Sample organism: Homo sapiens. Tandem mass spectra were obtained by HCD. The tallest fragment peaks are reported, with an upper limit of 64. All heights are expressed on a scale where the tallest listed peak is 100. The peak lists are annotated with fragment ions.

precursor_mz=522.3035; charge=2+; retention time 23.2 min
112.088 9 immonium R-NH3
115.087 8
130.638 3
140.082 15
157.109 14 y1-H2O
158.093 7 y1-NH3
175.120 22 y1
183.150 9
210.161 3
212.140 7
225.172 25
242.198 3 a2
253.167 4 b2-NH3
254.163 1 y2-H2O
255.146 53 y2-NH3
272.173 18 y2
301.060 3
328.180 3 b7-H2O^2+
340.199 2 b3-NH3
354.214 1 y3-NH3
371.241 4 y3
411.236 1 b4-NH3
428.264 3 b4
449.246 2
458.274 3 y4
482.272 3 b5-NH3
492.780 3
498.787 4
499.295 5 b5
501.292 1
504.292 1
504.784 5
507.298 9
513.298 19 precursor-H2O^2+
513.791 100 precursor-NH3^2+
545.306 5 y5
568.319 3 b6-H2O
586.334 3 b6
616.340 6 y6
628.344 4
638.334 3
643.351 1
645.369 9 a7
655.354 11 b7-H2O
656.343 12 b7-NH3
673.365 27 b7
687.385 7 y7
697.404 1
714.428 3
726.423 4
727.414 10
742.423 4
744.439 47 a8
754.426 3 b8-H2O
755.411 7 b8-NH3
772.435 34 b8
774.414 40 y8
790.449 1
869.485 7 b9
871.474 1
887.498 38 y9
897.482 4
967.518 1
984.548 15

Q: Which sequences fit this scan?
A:
1. RISAASSVPR, probability 99%

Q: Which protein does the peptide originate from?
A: Endophilin-A3 (SH3GL3, Q99963), residues 243 to 252.